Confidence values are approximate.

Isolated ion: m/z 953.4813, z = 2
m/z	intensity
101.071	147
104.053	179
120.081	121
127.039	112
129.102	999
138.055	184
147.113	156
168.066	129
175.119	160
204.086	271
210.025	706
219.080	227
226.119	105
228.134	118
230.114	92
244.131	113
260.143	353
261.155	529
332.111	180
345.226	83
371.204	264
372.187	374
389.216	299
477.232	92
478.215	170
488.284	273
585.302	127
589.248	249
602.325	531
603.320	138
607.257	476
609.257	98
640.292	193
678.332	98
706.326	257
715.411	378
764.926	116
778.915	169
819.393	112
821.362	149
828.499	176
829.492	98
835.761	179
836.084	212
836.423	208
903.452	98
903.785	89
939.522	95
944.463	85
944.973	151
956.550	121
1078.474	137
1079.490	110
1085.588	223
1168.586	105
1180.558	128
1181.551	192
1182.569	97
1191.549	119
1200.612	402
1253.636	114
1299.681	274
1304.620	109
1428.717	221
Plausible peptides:
1. MSMKEVDEQLLNVQNK (confidence 45%)
2. MSMKEVDEQILNVQNK (confidence 45%)
Ion assignments for the first candidate: Imm-Q 101.071; Imm-M 104.053; y1-H2O 129.102; y1 147.113; b2 219.080; int. LN 228.134; y2-NH3 244.131; int. MK 260.143; y2 261.155; b3-H2O 332.111; y3-H2O 371.204; y3-NH3 372.187; y3 389.216; b4 478.215; y4 488.284; y5-NH3 585.302; b5-H2O 589.248; y5 602.325; b5 607.257; a6 678.332; b6 706.326; y6 715.411; y13++ 778.915; b7 821.362; y7 828.499; y8-NH3 939.522; prec-H2O++ 944.463; prec-NH3++ 944.973; y8 956.550; y9 1085.588; b10 1191.549; y10 1200.612; y11 1299.681; b11 1304.620; y12 1428.717

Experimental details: Sample origin: Dreissena rostriformis bugensis. Experimental condition: material: digestive gland. Proteins were proteolysed with trypsin. What were the spectra measured on? Q Exactive HF-X.